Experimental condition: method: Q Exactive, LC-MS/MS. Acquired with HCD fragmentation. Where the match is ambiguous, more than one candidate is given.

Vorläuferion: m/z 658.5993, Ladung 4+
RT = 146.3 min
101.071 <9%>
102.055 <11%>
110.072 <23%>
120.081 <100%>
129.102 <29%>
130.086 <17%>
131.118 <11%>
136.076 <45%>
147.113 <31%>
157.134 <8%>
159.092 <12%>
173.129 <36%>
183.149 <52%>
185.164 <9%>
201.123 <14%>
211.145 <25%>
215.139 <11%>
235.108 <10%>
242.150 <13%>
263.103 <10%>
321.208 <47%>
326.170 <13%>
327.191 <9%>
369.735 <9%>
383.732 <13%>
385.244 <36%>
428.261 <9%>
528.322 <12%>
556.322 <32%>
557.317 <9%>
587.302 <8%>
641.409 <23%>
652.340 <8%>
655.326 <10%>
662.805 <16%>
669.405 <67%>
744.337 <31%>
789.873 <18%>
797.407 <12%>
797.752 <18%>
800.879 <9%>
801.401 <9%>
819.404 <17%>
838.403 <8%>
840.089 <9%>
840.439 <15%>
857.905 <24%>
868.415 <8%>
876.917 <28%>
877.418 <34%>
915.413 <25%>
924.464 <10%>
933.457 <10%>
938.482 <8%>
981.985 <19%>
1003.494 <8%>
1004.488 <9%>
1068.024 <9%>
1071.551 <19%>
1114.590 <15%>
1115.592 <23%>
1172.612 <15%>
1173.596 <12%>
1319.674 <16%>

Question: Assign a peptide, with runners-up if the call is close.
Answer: IQGRTIPIDGNFFTYTRHEPIGV - secure

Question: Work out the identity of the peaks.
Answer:
* 120.08 = Imm-F
* 669.41 = b(6)
* 136.08 = Imm-Y
* 385.24 = y(4)
* 877.42 = y(15)++ isotope
* 556.32 = b(5)
* 876.92 = y(15)++
* 110.07 = Imm-H
* 641.41 = a(6)
* 981.99 = y(17)++
* 1071.55 = y(9)
* 819.40 = y(14)++
* 1319.67 = y(11)
* 1172.61 = y(10)
* 383.73 = b(7)++
* 242.15 = b(2)
* 326.17 = PID internal
* 797.41 = y(21)+++
* 528.32 = a(5)
* 102.06 = Imm-E
* 924.46 = y(16)-H2O++
* 933.46 = y(16)++
* 428.26 = GRTI internal
* 840.09 = y(22)+++
* 101.07 = Imm-Q
* 868.42 = y(15)-NH3++